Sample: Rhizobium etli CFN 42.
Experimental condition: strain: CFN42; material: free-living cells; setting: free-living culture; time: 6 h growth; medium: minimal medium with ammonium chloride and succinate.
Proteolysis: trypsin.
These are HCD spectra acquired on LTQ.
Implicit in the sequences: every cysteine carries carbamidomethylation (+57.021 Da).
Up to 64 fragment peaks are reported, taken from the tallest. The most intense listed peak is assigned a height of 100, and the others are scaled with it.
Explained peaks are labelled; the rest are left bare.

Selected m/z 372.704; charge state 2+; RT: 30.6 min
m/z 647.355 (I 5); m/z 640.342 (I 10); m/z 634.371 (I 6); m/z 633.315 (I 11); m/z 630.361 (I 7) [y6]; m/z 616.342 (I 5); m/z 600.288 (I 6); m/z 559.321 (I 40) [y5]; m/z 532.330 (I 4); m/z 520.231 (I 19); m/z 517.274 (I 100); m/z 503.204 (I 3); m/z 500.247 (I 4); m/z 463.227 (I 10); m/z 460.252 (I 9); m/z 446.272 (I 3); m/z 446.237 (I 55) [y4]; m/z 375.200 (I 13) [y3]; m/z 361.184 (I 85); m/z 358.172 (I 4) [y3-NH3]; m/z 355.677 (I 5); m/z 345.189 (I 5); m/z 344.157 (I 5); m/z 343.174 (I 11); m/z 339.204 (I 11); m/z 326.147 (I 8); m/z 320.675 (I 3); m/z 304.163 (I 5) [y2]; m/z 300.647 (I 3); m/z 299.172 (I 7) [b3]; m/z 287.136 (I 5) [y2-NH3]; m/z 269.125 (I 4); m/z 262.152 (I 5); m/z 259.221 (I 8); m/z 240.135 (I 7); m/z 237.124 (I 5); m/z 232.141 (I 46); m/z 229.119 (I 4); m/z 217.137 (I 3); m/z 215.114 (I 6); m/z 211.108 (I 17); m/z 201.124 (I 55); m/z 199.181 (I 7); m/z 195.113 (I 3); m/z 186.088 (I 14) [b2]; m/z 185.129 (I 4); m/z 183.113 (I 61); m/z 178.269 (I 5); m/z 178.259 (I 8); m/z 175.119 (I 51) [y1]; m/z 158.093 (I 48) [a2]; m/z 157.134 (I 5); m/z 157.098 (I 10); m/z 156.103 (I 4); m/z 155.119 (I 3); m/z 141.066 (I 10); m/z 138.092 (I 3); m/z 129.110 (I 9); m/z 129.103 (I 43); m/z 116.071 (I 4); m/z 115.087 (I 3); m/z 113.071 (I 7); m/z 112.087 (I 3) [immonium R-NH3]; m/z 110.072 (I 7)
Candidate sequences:
1. NALAAER [0.99]
Modifications: none; Theoretical neutral mass: 743.3926 Da; Bonds covered: 6 of 6; Source protein: Probable mechanosensitive channel protein (RHE_CH02537, Q2K774); Protein's organism: Rhizobium etli; Observed mass: 743.393 Da